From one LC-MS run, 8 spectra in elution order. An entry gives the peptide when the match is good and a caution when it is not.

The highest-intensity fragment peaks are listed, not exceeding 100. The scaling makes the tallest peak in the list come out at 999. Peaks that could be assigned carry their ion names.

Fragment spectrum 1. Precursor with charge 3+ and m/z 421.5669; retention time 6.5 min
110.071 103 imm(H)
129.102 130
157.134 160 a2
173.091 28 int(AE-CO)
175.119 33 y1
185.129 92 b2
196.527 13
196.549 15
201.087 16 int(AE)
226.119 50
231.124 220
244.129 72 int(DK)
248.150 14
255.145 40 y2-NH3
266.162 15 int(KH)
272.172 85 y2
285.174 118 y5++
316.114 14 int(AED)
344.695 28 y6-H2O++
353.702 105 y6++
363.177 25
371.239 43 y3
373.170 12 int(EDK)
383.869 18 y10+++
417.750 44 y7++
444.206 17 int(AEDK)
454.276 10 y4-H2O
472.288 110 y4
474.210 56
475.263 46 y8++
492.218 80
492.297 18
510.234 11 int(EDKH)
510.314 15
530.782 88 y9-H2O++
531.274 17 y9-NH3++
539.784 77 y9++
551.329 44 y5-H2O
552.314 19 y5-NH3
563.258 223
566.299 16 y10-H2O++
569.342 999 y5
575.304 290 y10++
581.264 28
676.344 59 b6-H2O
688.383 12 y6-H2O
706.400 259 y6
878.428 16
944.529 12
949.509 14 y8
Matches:
#1 IAEDKHPTVPR | 99%
Theoretical neutral mass: 1261.6779 Da | Precursor mass error: +0.8 ppm | Matched intensity: 77% | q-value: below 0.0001 | Protein: Uncharacterized protein (SMACR_07974, A0A8S8ZUF5)

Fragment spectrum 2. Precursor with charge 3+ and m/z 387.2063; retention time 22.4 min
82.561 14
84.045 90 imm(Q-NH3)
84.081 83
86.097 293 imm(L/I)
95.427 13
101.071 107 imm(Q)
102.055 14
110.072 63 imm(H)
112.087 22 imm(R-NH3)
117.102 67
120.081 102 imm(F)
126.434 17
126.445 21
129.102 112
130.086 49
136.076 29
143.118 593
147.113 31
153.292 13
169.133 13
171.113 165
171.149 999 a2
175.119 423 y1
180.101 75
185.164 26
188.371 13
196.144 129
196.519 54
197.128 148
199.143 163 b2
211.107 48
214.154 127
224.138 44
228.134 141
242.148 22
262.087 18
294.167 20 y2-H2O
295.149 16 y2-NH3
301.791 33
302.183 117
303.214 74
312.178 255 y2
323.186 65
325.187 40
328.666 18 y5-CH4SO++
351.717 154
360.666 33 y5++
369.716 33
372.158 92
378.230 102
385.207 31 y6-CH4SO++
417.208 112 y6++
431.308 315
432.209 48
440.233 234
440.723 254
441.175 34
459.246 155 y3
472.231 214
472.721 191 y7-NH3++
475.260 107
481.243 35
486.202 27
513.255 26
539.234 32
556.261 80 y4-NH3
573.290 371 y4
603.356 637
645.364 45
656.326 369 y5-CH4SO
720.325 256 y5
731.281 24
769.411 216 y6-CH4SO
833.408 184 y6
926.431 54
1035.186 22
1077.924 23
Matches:
#1 VVQLM(ox)NFHR | 99%
Theoretical neutral mass: 1158.5968 Da | Precursor mass error: +0.2 ppm | Matched intensity: 48% | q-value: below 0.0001 | Protein: Inositol hexakisphosphate and diphosphoinositol-pentakisphosphate kinase (SMACR_07378, A0A8S8ZM47)

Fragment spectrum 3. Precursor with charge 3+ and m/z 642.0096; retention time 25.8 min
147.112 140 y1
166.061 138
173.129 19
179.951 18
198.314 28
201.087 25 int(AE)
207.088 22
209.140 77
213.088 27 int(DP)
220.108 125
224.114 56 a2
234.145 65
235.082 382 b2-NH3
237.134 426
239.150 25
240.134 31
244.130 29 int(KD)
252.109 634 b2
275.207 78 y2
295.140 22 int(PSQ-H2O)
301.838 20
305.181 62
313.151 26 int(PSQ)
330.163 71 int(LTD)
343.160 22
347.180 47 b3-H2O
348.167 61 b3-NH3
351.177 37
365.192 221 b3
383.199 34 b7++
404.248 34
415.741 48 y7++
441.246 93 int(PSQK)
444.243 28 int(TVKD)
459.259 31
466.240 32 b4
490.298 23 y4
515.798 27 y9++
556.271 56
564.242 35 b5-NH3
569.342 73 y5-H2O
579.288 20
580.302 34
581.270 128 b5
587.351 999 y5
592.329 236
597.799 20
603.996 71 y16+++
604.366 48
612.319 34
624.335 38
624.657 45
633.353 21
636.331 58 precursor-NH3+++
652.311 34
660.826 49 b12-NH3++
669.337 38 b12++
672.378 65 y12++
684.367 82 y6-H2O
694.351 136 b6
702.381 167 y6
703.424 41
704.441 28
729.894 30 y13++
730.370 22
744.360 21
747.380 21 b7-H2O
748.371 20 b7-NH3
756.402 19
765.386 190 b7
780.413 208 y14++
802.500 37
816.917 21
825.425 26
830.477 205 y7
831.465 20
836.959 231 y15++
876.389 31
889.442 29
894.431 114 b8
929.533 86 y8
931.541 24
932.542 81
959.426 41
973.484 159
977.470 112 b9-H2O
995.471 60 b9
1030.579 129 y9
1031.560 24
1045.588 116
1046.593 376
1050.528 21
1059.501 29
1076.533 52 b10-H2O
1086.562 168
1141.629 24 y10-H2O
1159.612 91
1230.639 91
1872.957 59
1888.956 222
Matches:
#1 NHLTDLAETVKDPSQKK | 99%
Theoretical neutral mass: 1923.0062 Da | Precursor mass error: +0.4 ppm | Matched intensity: 61% | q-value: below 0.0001 | Protein: UTP--glucose-1-phosphate uridylyltransferase (SMACR_04810, A0A8S8ZWD4)
Probably co-isolated: VHNEVVSIVASK (2+, m/z 641.36): y2 234.15, b2 237.13, y3 305.18, b3 351.18, y4 404.25, b5 579.29, y6 604.37, y8 802.50, y9 931.54, y10 1045.59

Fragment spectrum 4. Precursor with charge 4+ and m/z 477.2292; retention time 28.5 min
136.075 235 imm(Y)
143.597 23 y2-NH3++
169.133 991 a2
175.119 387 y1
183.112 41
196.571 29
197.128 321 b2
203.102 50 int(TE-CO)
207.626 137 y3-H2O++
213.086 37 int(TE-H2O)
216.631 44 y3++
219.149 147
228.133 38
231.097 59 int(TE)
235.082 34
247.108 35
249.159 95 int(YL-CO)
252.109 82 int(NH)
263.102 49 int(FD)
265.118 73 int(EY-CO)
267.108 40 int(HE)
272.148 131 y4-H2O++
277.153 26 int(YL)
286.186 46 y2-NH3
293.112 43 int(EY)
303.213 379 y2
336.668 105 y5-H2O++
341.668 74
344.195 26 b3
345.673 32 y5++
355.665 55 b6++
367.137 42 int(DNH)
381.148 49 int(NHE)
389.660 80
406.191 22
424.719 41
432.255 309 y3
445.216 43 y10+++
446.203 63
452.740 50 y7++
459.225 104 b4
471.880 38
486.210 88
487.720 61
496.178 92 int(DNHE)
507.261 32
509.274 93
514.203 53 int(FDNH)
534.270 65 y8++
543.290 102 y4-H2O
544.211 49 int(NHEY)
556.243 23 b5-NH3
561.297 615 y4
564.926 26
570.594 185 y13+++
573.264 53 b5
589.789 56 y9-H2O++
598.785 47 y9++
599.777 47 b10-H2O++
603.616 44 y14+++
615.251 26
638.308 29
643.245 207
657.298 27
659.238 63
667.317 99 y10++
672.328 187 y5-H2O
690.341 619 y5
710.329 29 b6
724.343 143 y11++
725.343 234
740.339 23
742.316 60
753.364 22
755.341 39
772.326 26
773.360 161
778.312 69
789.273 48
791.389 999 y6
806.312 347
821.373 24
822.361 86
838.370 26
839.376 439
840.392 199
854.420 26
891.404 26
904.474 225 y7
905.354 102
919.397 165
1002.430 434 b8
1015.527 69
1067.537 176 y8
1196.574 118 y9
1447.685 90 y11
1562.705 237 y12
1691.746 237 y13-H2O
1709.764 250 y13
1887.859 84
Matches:
#1 PVFDNHEYLTEEEKR | 99%
Theoretical neutral mass: 1904.8905 Da | Precursor mass error: -1.4 ppm | Matched intensity: 72% | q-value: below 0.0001 | Protein: Mannosyl-oligosaccharide glucosidase (SMACR_02453, A0A8S8ZVH8)

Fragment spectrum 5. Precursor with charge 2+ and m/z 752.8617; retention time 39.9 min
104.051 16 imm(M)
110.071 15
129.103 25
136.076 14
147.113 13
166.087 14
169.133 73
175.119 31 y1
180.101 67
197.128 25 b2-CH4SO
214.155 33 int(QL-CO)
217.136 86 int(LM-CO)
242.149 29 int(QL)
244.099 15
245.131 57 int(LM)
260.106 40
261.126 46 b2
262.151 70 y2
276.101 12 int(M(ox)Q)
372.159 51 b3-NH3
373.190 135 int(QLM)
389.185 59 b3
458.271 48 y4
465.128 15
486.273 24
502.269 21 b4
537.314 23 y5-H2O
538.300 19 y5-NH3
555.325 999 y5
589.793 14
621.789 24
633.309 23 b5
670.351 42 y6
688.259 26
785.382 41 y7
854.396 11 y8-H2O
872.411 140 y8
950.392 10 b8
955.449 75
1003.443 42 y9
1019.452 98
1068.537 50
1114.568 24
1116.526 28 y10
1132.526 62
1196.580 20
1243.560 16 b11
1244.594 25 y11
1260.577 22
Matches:
#1 LM(ox)QLMSDDPPVSR | 75%
#2 LMQLM(ox)SDDPPVSR | 25%
Protein: Uncharacterized protein (SMACR_03336, A0A8S8ZG01)

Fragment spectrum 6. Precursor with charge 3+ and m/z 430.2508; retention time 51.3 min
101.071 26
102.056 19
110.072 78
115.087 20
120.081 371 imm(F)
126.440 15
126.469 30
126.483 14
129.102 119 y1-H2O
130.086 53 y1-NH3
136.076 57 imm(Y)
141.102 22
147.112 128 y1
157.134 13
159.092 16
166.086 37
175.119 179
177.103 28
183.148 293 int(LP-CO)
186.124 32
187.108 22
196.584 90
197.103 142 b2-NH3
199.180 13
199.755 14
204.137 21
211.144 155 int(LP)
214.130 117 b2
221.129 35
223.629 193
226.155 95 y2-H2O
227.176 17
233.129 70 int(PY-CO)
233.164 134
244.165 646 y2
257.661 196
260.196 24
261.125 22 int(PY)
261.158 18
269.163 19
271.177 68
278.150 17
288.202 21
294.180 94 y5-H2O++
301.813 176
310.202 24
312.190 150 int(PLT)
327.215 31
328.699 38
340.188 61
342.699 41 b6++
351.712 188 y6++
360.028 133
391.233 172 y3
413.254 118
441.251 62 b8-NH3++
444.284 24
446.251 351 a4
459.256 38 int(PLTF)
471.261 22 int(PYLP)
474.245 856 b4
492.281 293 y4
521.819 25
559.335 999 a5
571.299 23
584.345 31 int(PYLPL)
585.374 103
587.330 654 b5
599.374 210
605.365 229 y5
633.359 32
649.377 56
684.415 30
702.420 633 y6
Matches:
#1 GRPYLPLTFPK | 99%
Theoretical neutral mass: 1287.7339 Da | Precursor mass error: -2.6 ppm | Matched intensity: 74% | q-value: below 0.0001 | Protein: Large ribosomal subunit protein uL2m (SMACR_04259, A0A8S8ZR49)

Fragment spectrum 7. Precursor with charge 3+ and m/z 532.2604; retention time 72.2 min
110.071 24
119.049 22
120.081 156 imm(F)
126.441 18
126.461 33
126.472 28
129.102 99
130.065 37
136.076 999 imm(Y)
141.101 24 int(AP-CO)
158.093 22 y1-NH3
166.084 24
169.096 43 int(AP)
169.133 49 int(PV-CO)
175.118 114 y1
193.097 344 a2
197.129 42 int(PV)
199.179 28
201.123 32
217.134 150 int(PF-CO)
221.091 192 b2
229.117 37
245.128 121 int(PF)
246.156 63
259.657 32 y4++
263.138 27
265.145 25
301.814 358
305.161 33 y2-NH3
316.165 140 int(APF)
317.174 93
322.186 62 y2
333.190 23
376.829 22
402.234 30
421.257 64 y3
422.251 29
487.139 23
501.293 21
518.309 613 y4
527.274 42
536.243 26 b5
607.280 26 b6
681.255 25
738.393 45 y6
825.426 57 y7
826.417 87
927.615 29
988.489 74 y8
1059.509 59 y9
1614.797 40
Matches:
#1 GYAPFAYSGYPVFR | 99%
Theoretical neutral mass: 1593.7616 Da | Precursor mass error: -1.4 ppm | Matched intensity: 73% | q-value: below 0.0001 | Protein: Rhamnogalacturonase A/B/Epimerase-like pectate lyase domain-containing protein (SMACR_03480, A0A8S8ZWV1)

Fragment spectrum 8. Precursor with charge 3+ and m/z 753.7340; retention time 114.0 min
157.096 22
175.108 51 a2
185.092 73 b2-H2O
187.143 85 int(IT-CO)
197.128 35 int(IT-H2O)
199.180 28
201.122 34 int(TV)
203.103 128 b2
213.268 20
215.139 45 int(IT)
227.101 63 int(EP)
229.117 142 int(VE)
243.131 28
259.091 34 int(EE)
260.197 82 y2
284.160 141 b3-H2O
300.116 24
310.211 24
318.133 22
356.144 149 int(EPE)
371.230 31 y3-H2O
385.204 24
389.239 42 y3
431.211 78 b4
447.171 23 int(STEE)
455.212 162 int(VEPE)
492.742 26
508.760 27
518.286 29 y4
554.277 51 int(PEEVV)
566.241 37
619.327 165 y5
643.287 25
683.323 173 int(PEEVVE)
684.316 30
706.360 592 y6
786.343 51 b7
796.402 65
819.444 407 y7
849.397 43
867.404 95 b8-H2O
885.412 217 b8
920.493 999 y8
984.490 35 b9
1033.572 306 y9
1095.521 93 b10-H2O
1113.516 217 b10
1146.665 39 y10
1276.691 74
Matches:
#1 TTVEPEEVVELITLSTEELK | 99%
Theoretical neutral mass: 2258.1781 Da | Precursor mass error: +0.9 ppm | Matched intensity: 90% | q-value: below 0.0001 | Protein: Meiotically up-regulated protein Msb1/Mug8 domain-containing protein (SMACR_08069, A0A8S8ZRE1)

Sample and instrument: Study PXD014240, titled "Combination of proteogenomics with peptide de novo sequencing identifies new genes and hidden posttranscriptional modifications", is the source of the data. The material is from Sordaria macrospora. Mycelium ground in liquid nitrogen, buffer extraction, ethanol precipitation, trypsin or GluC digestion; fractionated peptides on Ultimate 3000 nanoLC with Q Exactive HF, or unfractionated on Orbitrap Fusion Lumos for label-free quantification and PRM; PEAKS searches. Experimental condition: strain: R19027 (wild type); genotype: wild type; genome: PRJNA391581; material: mycelium; time: 7 days; medium: BMM liquid medium; method: trypsin digestion, pH 8. Peptides were generated by digestion with trypsin.